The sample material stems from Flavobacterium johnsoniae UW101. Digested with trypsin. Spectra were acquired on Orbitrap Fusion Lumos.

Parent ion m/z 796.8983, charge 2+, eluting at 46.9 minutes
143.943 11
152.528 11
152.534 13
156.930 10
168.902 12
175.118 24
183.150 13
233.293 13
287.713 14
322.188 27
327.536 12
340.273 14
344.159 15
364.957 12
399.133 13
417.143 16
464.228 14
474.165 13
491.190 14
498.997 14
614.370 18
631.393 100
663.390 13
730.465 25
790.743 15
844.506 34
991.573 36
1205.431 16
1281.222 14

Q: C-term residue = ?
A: Arginine [R].

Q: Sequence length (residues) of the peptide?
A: 14 amino acid residues.

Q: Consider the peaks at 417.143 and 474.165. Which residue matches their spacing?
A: The match is glycine (G): gap 57.022, residue mass 57.021.

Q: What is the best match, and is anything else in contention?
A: [-17.0265]-QM[+15.9949]TGGQFNVPIVFR
Reliability: 0.99

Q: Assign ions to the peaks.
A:
175.118 y1+
322.188 y2+
344.159 internal TGGQ
399.133 b4-H2O+
417.143 b4+
474.165 b5+
614.370 y5-NH3+
631.393 y5+
730.465 y6+
844.506 y7+
991.573 y8+

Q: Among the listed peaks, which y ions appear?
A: y1, y2, y5, y6, y7 and y8.